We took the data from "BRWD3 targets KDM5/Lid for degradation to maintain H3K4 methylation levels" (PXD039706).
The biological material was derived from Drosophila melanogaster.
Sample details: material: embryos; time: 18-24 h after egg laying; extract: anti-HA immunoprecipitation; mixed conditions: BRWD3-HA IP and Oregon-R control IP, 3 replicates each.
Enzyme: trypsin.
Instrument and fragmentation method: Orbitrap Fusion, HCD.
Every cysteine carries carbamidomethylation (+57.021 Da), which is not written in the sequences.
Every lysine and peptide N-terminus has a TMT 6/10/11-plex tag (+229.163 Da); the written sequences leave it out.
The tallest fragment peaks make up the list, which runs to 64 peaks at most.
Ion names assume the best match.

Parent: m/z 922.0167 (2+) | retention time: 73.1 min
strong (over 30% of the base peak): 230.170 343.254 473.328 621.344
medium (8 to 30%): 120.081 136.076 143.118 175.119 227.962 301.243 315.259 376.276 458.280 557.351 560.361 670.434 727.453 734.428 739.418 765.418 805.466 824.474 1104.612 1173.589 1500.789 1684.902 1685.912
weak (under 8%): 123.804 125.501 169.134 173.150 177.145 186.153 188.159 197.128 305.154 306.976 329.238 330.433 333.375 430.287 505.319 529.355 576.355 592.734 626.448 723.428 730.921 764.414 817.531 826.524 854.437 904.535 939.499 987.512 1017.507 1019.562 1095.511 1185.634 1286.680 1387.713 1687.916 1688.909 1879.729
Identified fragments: y1 (376.28), y2 (505.32), y3 (576.36), y4 (739.42), y5 (854.44), y6 (1017.51), y8 (1173.59), y9 (1286.68), b1 (329.24), b2 (458.28), b3 (557.35), b4 (670.43), b5 (727.45), b6 (826.52), b8 (1104.61), a1 (301.24), a2 (430.29), a3 (529.36), imm. Y (136.08), tag ion (230.17)
First choice: VEVLGVYDYAEK (confidence 99%)
Chemical formula: C80[13C]8H137N15[15N]2O25; Protein match: Relative of woc, isoform C (row, A0A0B4KER0); Protein positions: 416-427; Organism: Drosophila melanogaster